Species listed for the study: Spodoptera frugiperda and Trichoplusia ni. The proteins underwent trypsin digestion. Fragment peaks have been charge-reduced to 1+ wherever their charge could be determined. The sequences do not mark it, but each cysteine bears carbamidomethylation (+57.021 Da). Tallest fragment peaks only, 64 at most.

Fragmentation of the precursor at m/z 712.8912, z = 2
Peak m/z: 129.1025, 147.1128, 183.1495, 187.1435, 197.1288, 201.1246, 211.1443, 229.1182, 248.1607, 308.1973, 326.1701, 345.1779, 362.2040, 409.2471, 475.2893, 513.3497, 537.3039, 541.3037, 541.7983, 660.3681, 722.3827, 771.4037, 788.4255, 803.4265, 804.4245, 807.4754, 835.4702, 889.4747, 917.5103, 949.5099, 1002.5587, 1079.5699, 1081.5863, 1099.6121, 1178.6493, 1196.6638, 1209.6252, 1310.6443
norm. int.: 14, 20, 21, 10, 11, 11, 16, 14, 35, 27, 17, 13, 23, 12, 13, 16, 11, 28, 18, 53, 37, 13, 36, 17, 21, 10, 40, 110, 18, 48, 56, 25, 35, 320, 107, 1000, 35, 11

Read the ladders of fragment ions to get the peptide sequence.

The precursor ion (m/z 712.8912, charge 2+) has a neutral mass of 1423.768 Da.

Reading from the C-terminal end, the y series starts at water plus a proton (19.018):
y1 147.1128: +128.0950 = K
y2 248.1607: +101.0479 = T
y3 362.2040: +114.0433 = N
y4 475.2893: +113.0853 = L/I
y6 660.3681: +185.0788 = a gap consistent with A + N, or G + Q
y7 788.4255: +128.0574 = Q
y8 889.4747: +101.0492 = T
y9 1002.5587: +113.0840 = L/I
y10 1099.6121: +97.0534 = P
y11 1196.6638: +97.0517 = P
Difference between MH+ and the last y ion: 228.11 = a gap consistent with D + L/I, or E + V, or M + P

b ladder, starting at 1.007 for a proton, read from the N-terminus:
b2 229.1182: +228.1109 = a gap consistent with D + L/I, or E + V, or M + P
b3 326.1701: +97.0519 = P

That gives (228.1109 Da)PPLTQ(185.0788 Da)LNTK; these steps do not settle the rest. L stands for leucine or isoleucine, which have the same mass.

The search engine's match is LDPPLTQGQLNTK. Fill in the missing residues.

LD accounts for the 228.1109 gap (calc. 228.111).
GQ accounts for the 185.0788 gap (calc. 185.080).
Total: 1423.767 Da calculated, 1423.768 Da from the precursor.

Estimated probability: 0.99
Interpreted peaks:
129.10,y1-H2O
147.11,y1
183.15,internal-PL-CO
201.12,a2
211.14,internal-PL
229.12,b2
248.16,y2
308.20,internal-PPL
326.17,b3
345.18,y3-NH3
362.20,y3
409.25,internal-PPLT
475.29,y4
537.30,internal-PPLTQ
541.30,y10-H2O++
541.80,y10-NH3++
660.37,y6
771.40,y7-NH3
788.43,y7
804.42,b8-H2O
889.47,y8
1002.56,y9
1099.61,y10
1178.65,y11-H2O
1196.66,y11